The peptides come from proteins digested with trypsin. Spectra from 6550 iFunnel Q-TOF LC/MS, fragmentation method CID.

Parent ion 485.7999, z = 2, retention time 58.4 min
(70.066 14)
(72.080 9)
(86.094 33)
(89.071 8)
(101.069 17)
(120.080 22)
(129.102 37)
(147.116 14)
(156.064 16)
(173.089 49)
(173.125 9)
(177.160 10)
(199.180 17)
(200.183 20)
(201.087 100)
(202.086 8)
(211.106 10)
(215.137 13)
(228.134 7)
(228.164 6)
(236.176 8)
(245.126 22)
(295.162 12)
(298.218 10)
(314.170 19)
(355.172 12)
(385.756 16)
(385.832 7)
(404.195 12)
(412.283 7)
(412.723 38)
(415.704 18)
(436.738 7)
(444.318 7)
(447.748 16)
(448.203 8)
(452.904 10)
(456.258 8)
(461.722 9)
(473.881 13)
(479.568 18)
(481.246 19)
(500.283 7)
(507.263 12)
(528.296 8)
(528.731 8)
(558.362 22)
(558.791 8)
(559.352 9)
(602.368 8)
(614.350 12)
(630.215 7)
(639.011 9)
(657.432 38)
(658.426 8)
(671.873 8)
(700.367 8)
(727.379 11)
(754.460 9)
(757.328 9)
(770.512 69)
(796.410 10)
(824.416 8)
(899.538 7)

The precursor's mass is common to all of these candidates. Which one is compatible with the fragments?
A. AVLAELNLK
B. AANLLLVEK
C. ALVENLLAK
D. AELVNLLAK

D, which is AELVNLLAK.

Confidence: confident
Peak labels: 72.080: imm V; 86.094: imm L/I; 129.102: y1-H2O; 173.089: a2; 201.087: b2; 314.170: b3; 385.756: y7 2+; 444.318: y4; 558.362: y5; 657.432: y6; 770.512: y7